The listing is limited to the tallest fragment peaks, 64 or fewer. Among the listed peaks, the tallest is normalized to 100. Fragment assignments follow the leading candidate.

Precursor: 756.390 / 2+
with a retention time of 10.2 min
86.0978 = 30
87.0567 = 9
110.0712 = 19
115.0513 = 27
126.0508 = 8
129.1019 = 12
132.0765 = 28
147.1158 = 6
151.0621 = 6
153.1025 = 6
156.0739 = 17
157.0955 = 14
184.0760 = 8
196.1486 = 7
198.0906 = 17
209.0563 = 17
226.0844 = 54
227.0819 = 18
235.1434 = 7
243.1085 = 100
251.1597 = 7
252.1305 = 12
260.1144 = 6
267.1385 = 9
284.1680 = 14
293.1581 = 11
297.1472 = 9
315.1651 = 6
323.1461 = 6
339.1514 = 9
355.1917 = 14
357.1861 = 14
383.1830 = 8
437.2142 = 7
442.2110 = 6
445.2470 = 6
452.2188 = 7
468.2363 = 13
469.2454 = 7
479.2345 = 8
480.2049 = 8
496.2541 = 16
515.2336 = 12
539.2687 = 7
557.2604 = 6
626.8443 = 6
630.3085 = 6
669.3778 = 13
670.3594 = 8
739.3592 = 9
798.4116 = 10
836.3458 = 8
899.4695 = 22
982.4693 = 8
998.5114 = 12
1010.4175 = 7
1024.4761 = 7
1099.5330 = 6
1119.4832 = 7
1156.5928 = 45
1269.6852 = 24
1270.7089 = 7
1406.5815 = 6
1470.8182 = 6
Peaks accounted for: 147.1158 = y(1) +K, 284.1680 = y(2) +H, 469.2454 = y(4) +NA, 669.3778 = y(6) +SI, 798.4116 = y(7) +E, 899.4695 = y(8) +T, 998.5114 = y(9) +V, 1099.5330 = y(10) +T, 1156.5928 = y(11) +G, 1269.6852 = y(12) +I, 243.1085 = b(2) +NQ, 129.1019 = y(1)-H2O, 267.1385 = y(2)-NH3, 452.2188 = y(4)-NH3, 626.8443 = y(12)-NH3++, 226.0844 = b(2)-NH3, 496.2541 = b(5)-H2O, 87.0567 = a(1), 315.1651 = int(SIN), 323.1461 = int(NAH), 86.0978 = immonium L/I, 110.0712 = immonium H, 1270.7089 = y(12) M+1
What it could be:
1. NQIGTVTESINAHK, 99%
Modified residues: none
Formula: C63H106N20O23
Calculated monoisotopic mass: 1510.7740 Da
Explained intensity: 52%
From protein: Enolase (LOC552678, A0A7M7SRI2)
Order not fixed by the main ion series: N1-Q2, S9-I10, N11-A12

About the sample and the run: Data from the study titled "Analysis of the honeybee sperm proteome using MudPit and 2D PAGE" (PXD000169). The sample material stems from Apis mellifera. Sample conditions: material: sperm; time: adult male, 2-3 weeks after emergence; method: MudPIT, strong cation exchange then C18, Agilent QTOF. Protease for the digest: trypsin.